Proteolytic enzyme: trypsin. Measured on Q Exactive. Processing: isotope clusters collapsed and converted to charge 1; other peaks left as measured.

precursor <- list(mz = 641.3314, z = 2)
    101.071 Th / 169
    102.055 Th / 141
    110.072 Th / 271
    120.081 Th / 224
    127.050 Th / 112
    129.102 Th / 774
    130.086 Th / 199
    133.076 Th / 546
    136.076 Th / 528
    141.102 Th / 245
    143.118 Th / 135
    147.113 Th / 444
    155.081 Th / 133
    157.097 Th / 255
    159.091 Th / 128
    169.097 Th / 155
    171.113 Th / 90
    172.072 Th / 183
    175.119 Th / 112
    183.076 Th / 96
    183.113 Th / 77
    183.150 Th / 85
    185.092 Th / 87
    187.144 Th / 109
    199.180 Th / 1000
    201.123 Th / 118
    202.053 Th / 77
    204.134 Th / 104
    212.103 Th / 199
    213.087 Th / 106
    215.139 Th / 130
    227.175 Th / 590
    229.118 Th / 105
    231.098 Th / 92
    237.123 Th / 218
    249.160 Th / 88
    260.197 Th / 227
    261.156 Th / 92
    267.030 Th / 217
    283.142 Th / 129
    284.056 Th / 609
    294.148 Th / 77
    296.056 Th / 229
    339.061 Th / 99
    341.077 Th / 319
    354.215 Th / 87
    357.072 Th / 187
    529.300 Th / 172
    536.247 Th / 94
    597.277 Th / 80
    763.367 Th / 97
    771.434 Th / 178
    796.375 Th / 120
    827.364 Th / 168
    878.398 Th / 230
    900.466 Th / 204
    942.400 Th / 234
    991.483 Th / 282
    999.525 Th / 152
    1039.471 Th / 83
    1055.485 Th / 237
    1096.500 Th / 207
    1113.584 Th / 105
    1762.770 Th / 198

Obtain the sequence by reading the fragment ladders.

Converting the precursor at m/z 641.3314 (2+) to neutral mass gives 1280.648 Da.

Starting from water plus a proton (19.018), the y series reads from the C-terminus:
y1 147.113: +128.095 = K
y2 294.148: +147.035 = M(+15.99)
y4 536.247: +242.099 = tentatively N + Q, order unknown
y6 827.364: +291.117 = tentatively Q + Y, order unknown
y7 942.400: +115.036 = D
y8 1055.485: +113.085 = L/I
MH+ exceeds the last y ion by 226.17, corresponding to maybe L/I + L/I

That gives [226.17]LD[291.117][242.099]M(ox)K; these steps do not settle the rest. Each L may be isoleucine.

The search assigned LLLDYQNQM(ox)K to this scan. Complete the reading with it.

- LL: calculated 226.168, observed 226.17
- YQ: calculated 291.122, observed 291.117
- NQ: calculated 242.102, observed 242.099
Peptide mass: 1280.643 Da (calculated).

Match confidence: very high
Ions assigned:
101.071,immonium Q
129.102,y1-H2O
130.086,y1-NH3
136.076,immonium Y
147.113,y1
199.180,a2
227.175,b2
294.148,y2
536.247,y4
763.367,y6-CH4SO
827.364,y6
878.398,y7-CH4SO
942.400,y7
991.483,y8-CH4SO
1055.485,y8